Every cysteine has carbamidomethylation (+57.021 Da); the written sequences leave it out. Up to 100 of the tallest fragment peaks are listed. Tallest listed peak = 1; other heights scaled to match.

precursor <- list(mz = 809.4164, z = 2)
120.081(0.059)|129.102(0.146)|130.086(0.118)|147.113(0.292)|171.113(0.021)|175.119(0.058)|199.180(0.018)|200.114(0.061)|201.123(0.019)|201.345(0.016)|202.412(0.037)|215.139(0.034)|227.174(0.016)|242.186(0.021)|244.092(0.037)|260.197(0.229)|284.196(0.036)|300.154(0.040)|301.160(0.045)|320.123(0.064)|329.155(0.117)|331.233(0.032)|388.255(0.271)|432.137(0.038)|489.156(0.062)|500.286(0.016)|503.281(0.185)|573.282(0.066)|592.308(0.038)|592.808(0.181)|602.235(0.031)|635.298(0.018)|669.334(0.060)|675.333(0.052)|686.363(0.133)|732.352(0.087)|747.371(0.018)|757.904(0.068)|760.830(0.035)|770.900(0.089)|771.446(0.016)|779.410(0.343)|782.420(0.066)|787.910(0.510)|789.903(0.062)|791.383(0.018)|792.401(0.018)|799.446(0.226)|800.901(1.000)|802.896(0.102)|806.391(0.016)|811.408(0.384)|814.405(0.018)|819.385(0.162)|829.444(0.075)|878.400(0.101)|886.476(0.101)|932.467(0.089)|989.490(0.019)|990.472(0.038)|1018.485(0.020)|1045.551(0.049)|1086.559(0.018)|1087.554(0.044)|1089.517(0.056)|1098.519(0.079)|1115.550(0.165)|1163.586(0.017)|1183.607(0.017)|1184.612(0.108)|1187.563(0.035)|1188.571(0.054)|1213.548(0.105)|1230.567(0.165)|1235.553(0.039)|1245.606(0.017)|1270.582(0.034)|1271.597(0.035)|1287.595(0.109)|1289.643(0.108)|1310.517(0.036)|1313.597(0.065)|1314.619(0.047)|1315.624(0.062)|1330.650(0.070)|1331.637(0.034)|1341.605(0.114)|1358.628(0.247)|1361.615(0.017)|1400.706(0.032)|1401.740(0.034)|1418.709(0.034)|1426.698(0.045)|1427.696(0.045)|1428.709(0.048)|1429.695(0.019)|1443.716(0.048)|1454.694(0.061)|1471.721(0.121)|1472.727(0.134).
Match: [Carbamyl]-REPFLLSGGDDGALK
ID confidence: confident
Could also be: none close
PTMs: carbamylation on the N-terminus; Cleavages seen: 12 of 14; Source protein: Glutamate-rich WD repeat-containing protein 1 (GRWD1, Q9BQ67); Taxon: Homo sapiens
Assignments: 147.113 (y1), 260.197 (y2), 331.233 (y3), 388.255 (y4), 503.281 (y5), 675.333 (y7), 732.352 (y8), 819.385 (y9), 932.467 (y10), 1045.551 (y11), 1418.709 (y14), 200.114 (b1), 329.155 (b2), 573.282 (b4), 686.363 (b5), 799.446 (b6), 886.476 (b7), 1115.550 (b10), 1230.567 (b11), 1287.595 (b12), 1358.628 (b13), 1471.721 (b14), 129.102 (y1-H2O), 130.086 (y1-NH3), 242.186 (y2-H2O), 1400.706 (y14-H2O), 669.334 (b5-NH3), 782.420 (b6-NH3), 1098.519 (b10-NH3), 1213.548 (b11-NH3), 635.298 (b12-H2O++), 1341.605 (b13-NH3), 1454.694 (b14-NH3), 301.160 (a2), 771.446 (a6), 1087.554 (a10), 1443.716 (a14), 800.901 (prec-NH3++), 199.180 (int. LL-CO), 201.123 (int. LS), 227.174 (int. LL), 244.092 (int. DGA), 120.081 (imm(F)), 1472.727 (b14 isotope)

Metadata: The origin of the sample is Homo sapiens. Sample conditions: run type: fraction series; strain: HEK293; material: cells; fraction: 05. Enzymatic digestion was performed using trypsin. The fragments were produced by HCD.